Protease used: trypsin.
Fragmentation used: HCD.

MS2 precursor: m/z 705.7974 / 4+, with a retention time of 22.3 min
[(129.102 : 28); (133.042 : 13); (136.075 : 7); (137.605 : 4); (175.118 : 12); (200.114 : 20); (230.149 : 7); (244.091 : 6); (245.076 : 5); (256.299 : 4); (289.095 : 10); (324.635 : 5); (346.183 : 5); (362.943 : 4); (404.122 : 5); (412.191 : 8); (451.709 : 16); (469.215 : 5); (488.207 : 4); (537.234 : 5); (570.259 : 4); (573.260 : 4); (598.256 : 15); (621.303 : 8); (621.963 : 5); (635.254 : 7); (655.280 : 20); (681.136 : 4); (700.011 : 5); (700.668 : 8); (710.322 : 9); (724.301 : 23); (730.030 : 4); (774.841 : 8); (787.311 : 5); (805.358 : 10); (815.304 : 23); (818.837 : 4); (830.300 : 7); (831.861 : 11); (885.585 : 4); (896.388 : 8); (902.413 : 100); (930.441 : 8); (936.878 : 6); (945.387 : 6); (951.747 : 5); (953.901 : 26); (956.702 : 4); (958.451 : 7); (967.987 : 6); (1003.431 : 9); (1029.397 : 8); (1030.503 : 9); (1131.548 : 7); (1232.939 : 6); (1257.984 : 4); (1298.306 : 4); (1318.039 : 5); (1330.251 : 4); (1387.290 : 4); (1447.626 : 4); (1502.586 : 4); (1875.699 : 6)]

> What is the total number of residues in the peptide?
Residue count: 24.

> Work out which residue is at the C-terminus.
Arginine, i.e. R.

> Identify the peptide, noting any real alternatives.
(+43.01)-RPDGEGC(+57.02)VDENEC(+57.02)QTKPGIC(+57.02)ENGR
Estimated probability: 99%
Other candidates: none

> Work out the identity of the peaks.
133.042 → Imm-C(cam)
175.118 → y1
200.114 → b1
230.149 → TK internal
244.091 → EN internal
245.076 → DE internal
289.095 → C(+57.02)Q internal
346.183 → y3
404.122 → NEC(+57.02) internal
412.191 → b3
451.709 → y8(2+)
469.215 → b4
570.259 → a5
598.256 → b5
621.303 → y11-18(2+)
635.254 → y5
655.280 → b6
710.322 → y12(2+)
774.841 → y13(2+)
787.311 → a7
805.358 → y7
815.304 → b7
831.861 → y14(2+)
896.388 → y15(2+)
902.413 → y8
945.387 → y16-17(2+)
953.901 → y16(2+)
1003.431 → y17(2+)
1029.397 → b9
1030.503 → y9
1131.548 → y10

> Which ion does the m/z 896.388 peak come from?
Ion y15(2+) is the peak at m/z 896.388: the last 15 residues (ENECQTKPGICENGR), charge 2+.